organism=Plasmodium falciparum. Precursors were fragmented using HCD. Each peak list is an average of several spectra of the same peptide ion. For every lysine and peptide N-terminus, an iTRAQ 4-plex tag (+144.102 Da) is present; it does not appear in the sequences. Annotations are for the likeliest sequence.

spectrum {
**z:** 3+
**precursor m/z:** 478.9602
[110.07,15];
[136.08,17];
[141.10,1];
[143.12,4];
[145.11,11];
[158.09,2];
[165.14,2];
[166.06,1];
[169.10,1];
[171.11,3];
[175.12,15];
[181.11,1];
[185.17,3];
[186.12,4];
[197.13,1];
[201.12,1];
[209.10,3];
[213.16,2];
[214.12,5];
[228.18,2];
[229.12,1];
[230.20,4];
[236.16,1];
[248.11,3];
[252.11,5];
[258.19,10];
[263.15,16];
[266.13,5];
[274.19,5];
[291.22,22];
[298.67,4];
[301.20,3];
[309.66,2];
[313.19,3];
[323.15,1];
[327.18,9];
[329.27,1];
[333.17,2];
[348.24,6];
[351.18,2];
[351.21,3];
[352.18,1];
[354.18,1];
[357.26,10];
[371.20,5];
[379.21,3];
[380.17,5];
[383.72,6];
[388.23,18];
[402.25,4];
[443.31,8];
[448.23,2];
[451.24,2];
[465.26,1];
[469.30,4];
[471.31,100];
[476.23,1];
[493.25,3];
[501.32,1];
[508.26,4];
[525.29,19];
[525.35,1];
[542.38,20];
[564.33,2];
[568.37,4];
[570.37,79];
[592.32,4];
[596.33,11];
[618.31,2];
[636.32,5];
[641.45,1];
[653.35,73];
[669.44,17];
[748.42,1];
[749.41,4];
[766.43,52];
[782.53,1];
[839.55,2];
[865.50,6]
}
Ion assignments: 175.12 -> y1, 274.19 -> y2, 388.23 -> y3, 525.29 -> y4, 263.15 -> y4^2, 596.33 -> y5, 298.67 -> y5^2, 653.35 -> y6, 327.18 -> y6^2, 766.43 -> y7, 383.72 -> y7^2, 865.50 -> y8, 258.19 -> b1, 357.26 -> b2, 471.31 -> b3, 570.37 -> b4, 669.44 -> b5, 782.53 -> b6, 839.55 -> b7, 158.09 -> y1-NH3, 371.20 -> y3-NH3, 508.26 -> y4-NH3, 636.32 -> y6-NH3, 749.41 -> y7-NH3, 230.20 -> a1, 329.27 -> a2, 443.31 -> a3, 542.38 -> a4, 641.45 -> a5, 143.12 -> LG-CO internal, 171.11 -> LG internal, 181.11 -> AH-CO internal, 185.17 -> VL-CO internal, 186.12 -> VN-CO internal, 209.10 -> AH internal, 213.16 -> VL internal, 214.12 -> VN internal, 252.11 -> HN internal, 266.13 -> GAH internal, 313.19 -> VNV internal, 323.15 -> AHN internal, 351.18 -> HNV internal, 379.21 -> LGAH internal, 380.17 -> GAHN internal, 110.07 -> imm(H), 145.11 -> whole tag
Candidate peptides:
* LVNVVLGAHNVR [very high]
Modifications: only the fixed ones | Elemental formula: C61[13C]3H111N20[15N]O16 | Calculated monoisotopic mass: 1433.8589 Da | Bond coverage: 11 of 11 | Order not shown by the fragments: none